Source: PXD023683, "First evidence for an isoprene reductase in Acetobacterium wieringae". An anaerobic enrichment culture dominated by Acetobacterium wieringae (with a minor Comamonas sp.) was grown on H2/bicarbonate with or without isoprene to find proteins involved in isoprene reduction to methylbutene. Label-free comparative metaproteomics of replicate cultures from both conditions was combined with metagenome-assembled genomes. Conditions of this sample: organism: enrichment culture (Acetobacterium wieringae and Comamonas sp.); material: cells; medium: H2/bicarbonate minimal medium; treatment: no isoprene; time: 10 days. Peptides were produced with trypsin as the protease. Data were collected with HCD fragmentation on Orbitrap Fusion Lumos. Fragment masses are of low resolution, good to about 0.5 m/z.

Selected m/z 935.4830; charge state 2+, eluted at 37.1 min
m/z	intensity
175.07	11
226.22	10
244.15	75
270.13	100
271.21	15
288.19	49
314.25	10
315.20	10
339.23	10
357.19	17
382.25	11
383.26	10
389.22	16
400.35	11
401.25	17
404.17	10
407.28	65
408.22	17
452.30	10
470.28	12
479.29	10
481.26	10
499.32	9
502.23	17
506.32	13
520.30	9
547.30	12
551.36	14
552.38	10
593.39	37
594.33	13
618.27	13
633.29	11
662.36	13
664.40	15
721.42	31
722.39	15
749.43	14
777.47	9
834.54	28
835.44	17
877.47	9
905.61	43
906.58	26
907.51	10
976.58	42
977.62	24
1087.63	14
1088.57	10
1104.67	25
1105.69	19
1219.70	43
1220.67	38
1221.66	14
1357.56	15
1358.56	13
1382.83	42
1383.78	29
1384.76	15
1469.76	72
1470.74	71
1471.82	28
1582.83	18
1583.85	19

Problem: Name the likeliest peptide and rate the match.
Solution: SSILSYDQAALQSVYPK - 0.99

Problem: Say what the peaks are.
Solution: 270.13 is b3-H2O | 244.15 is y2 | 1469.76 is y13 | 1470.74 is y13 13C | 407.28 is y3 | 288.19 is b3 | 905.61 is y8 | 1219.70 is y11 | 1382.83 is y12 | 976.58 is y9 | 1220.67 is y11 13C | 593.39 is y5 | 721.42 is y6 | 1383.78 is y12 13C | 834.54 is y7 | 906.58 is y8 13C | 1104.67 is y10 | 977.62 is y9 13C | 1105.69 is y10 13C | 1583.85 is y14 13C | 1582.83 is y14 | 835.44 is y7 13C | 401.25 is b4 | 408.22 is y3 13C | 389.22 is y3-H2O | 722.39 is y6 13C | 749.43 is b7-NH3 | 1087.63 is y10-NH3 | 506.32 is y4 | 594.33 is y5 13C | 470.28 is b5-H2O | 633.29 is b6-H2O | 175.07 is b2 | 226.22 is y2-H2O | 1088.57 is y10-NH3 13C | 877.47 is b8-NH3

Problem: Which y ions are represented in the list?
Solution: y2, y3, y4, y5, y6, y7, y8, y9, y10, y11, y12, y13 and y14.

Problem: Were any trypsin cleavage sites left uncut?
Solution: No site was missed.

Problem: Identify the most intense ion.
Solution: Identity of m/z 270.13: b3-H2O - the first 3 residues (SSI), charge 1+ after loss of water.

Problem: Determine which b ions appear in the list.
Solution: b2, b3 and b4.